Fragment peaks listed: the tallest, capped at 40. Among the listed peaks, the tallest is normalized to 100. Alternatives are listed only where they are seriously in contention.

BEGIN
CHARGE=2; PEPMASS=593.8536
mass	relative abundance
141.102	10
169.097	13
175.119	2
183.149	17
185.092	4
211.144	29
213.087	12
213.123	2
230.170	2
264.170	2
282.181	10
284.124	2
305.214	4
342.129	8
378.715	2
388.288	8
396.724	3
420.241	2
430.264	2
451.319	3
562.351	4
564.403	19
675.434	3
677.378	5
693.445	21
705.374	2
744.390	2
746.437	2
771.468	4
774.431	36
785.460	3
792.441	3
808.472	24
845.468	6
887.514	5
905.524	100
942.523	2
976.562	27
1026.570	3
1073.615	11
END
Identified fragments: y2 +K(+304.21)I at 564.403; y3 +E at 693.445; y4 +D at 808.472; y5 +P at 905.524; y6 +A at 976.562; y7 +P at 1073.615; b2 +LP at 211.144; b3 +A at 282.181; y3-H2O at 675.434; y5-H2O at 887.514; b3-H2O at 264.170; a2 at 183.149; PA-CO internal at 141.102; PA internal at 169.097; PD-CO internal at 185.092; PD internal at 213.087; APD internal at 284.124; PDE internal at 342.129; EK(+304.21) internal at 562.351; DEK(+304.21) internal at 677.378; PDEK(+304.21) internal at 774.431; PAPDEK(+304.21) internal at 942.523; tag ion at 305.214
Possible identities:
- LPAPDEK(+304.21)I: high, 99%
Formula: C48[13C]7H92N10[15N]2O16; Calculated mass: 1185.6930 Da; Mass error: -0.3 ppm; Intensity explained: 88%; Neutral mass: 1185.693 Da; Order not fixed by the main ion series: K7-I8

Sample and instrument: The biological material was derived from Mus musculus. The peptides come from proteins digested with trypsin. For these measurements the instrument was Orbitrap Fusion Lumos.